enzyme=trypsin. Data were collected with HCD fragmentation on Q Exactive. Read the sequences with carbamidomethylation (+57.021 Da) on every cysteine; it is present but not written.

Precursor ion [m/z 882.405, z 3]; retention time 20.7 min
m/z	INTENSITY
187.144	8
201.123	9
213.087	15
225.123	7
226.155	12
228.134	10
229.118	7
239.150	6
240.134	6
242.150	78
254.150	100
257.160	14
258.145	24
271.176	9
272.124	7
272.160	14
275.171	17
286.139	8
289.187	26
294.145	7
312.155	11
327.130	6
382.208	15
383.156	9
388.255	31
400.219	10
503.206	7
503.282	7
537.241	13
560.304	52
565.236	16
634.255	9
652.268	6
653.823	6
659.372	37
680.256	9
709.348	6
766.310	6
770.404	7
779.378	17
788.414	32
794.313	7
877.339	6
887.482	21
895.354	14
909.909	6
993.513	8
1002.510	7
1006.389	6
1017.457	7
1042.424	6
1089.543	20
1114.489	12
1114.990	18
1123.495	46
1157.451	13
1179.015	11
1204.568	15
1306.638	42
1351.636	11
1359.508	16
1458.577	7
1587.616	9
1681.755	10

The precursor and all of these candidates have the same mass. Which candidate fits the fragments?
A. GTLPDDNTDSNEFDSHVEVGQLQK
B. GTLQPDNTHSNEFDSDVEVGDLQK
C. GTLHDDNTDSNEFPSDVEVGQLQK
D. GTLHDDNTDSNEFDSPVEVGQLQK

The answer is B.

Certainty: confident, 99%
Peak labels: internal-VE-CO = 201.12, internal-PD = 213.09, internal-VE = 229.12, internal-LQ = 242.15, b3-H2O = 254.15, y2-H2O = 257.16, y2-NH3 = 258.15, internal-VGD = 272.12, b3 = 272.16, y2 = 275.17, internal-EVG = 286.14, internal-PDN = 327.13, b4-H2O = 382.21, y3 = 388.26, b4 = 400.22, y4 = 503.28, y5 = 560.30, internal-PDNTH = 565.24, internal-PDNTHS = 652.27, y6 = 659.37, y7-H2O = 770.40, y7 = 788.41, y8 = 887.48, y16++ = 909.91, y9 = 1002.51, y18++ = 1017.46, y10 = 1089.54, y20-H2O++ = 1114.49, y20-NH3++ = 1114.99, y20++ = 1123.50, y21-NH3++ = 1179.02, y11 = 1204.57, y12 = 1351.64, y15 = 1681.76